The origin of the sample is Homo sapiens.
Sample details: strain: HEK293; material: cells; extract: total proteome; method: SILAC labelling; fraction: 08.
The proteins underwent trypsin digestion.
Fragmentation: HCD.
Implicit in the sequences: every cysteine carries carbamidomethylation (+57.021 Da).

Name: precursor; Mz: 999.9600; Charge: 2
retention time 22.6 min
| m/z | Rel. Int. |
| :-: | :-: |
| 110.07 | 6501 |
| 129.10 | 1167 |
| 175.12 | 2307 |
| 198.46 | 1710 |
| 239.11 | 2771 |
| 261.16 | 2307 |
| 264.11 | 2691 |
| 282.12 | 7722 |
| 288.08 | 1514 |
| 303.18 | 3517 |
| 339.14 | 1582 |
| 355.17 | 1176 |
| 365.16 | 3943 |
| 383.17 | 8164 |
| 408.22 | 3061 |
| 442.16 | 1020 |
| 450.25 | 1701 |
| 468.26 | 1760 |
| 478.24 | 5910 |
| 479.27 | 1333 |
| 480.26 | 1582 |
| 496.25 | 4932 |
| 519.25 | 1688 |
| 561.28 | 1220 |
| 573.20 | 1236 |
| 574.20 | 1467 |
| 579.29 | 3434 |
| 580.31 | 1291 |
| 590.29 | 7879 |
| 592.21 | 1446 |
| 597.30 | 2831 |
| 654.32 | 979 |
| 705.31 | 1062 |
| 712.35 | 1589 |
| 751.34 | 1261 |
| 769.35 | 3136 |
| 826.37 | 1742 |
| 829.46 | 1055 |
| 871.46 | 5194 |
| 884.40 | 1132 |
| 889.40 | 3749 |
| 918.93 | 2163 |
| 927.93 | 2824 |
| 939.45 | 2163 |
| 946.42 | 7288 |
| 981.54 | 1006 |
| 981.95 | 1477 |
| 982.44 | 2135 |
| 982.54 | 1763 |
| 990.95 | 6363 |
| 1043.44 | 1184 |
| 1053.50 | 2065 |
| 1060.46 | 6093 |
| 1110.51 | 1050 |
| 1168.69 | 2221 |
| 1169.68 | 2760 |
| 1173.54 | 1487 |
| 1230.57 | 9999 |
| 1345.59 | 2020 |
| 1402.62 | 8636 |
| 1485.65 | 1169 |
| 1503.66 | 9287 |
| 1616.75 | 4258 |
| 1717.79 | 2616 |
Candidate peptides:
1) SGHTLTGDGLNGPSDASEQR (confidence 0.99)
Modified residues: none | Formula: C79H127N27O34 | Calculated mass: 1997.9039 Da | Mass error: +0.8 ppm | Matched intensity: 77% | Backbone bonds with an ion: 16 of 19 | Protein's organism: Homo sapiens | Observed mass: 1997.905 Da
Fragment annotation: 175.12 y1, 303.18 y2, 519.25 y4, 590.29 y5, 705.31 y6, 889.40 y8, 946.42 y9, 1060.46 y10, 1173.54 y11, 1230.57 y12, 1345.59 y13, 1402.62 y14, 1503.66 y15, 1616.75 y16, 1717.79 y17, 927.93 y18++, 282.12 b3, 383.17 b4, 496.25 b5, 597.30 b6, 654.32 b7, 769.35 b8, 826.37 b9, 939.45 b10, 1053.50 b11, 1110.51 b12, 1043.44 y10-NH3, 1485.65 y15-H2O, 918.93 y18-H2O++, 264.11 b3-H2O, 365.16 b4-H2O, 478.24 b5-H2O, 579.29 b6-H2O, 751.34 b8-H2O, 355.17 a4, 468.26 a5, 990.95 parent-H2O++, 239.11 int HT, 110.07 immonium H